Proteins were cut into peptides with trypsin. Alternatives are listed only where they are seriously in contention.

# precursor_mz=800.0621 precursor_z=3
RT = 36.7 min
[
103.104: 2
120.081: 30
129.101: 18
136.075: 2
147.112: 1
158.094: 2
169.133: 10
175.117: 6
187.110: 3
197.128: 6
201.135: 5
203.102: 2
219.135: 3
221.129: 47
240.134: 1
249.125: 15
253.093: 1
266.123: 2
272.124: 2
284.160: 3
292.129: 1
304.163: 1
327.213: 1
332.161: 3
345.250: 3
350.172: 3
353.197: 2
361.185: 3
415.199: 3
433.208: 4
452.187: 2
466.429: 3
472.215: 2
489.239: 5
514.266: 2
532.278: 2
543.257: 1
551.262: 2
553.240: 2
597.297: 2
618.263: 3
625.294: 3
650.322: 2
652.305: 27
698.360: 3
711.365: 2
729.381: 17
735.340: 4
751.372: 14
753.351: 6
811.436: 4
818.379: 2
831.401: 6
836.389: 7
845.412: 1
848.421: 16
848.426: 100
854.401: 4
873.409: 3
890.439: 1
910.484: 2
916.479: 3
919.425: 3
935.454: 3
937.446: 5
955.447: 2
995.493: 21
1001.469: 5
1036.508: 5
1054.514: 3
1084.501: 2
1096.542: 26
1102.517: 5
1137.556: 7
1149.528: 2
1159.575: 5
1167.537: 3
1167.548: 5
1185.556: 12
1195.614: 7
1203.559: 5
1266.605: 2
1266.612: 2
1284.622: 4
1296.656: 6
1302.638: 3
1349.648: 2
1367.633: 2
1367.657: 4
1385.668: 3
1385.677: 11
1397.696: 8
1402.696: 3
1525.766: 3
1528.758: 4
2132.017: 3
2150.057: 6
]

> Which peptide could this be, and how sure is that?
1) TFTTVADHQTTVTFPVYQGER (0.99)

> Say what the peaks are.
immonium F (120.08); immonium Y (136.08); y1-NH3 (158.09); internal PV-CO (169.13); y1 (175.12); internal PV (197.13); internal TT (203.10); a2 (221.13); b2 (249.13); internal DH (253.09); internal HQ (266.12); internal YQ (292.13); y2 (304.16); b3-H2O (332.16); b3 (350.17); y3 (361.19); b4-H2O (433.21); internal ADHQ (452.19); y4-NH3 (472.22); y4 (489.24); b5-H2O (532.28); b10-NH3^2+ (543.26); y5 (652.31); y6 (751.37); y7-NH3 (831.40); a8 (845.41); y7 (848.43); b8 (873.41); y8 (995.49); b9 (1001.47); b10-H2O (1084.50); y9 (1096.54); b10 (1102.52); b11-H2O (1185.56); y10 (1195.61); b11 (1203.56); b12-H2O (1284.62); y11 (1296.66); b12 (1302.64); b13-H2O (1385.67); y12 (1397.70); y13 (1525.77); y19-H2O (2132.02); y19 (2150.06)

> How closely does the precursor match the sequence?
A theoretical m/z of 800.0606 puts the error at +1.8 ppm.

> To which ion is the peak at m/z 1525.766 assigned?
Identity of m/z 1525.766: y13 - the last 13 residues (QTTVTFPVYQGER), charge 1+.